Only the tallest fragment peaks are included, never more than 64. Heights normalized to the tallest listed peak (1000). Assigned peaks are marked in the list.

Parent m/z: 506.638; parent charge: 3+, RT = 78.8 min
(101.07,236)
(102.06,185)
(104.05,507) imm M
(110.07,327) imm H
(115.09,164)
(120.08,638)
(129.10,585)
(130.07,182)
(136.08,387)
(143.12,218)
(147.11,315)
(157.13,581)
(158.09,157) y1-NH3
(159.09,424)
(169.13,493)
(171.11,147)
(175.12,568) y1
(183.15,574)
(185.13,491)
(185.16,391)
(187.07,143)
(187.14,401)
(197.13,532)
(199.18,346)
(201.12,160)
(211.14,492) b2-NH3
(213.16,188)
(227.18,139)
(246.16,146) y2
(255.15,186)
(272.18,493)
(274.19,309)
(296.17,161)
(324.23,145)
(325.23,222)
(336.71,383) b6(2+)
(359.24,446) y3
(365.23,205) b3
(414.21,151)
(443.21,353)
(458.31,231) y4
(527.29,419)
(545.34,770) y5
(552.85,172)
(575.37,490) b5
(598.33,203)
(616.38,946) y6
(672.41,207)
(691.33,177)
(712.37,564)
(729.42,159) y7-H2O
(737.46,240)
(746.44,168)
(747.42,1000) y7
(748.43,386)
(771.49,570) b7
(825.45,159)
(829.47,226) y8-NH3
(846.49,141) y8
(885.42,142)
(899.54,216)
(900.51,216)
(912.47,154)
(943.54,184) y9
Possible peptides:
* KVHPLPVMASVLAR: 99%
Modified residues: none
Molecular formula: C69H120N20O16S

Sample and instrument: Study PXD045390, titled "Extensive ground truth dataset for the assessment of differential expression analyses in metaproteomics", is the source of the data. The protein sample was treated with trypsin for digestion. Instrument and fragmentation method: Orbitrap Exploris 480, HCD.